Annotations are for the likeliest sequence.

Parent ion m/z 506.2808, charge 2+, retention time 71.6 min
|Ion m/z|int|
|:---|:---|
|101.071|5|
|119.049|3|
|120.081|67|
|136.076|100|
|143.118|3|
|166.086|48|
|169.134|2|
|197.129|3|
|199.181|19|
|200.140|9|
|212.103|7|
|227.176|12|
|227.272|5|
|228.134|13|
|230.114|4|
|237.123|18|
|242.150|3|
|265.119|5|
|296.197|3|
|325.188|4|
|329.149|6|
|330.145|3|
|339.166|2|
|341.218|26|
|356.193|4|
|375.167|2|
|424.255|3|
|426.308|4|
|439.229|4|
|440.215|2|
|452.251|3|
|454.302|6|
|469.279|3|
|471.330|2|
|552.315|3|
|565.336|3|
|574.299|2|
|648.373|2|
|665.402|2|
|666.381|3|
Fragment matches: y_1 +F 166.086, y_2 +Y 329.149, b_2 +LL 227.176, b_3 +N 341.218, b_4 +L 454.302, b_5-NH3 565.336, b_6-H2O 665.402, b_6-NH3 666.381, a_2 199.181, a_4 426.308, int(LN-CO) 200.140, int(QT-H2O) 212.103, int(LN) 228.134, int(QT) 230.114, int(TY-CO) 237.123, int(LQ) 242.150, int(TY) 265.119, int(NLQ) 356.193, int(LNLQ) 469.279, Imm-Q 101.071, Imm-F 120.081, Imm-Y 136.076
Match: LLNLQTYF
Probability: 98%
Modifications: none; Elemental formula: C49H74N10O13; Calculated monoisotopic mass: 1010.5437 Da; Cleavages seen: 5 of 7; Cleavage: one end was not made by the enzyme; Residues the ladder does not order: Q5-T6

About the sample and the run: Protease for the digest: trypsin. Fragmentation by HCD.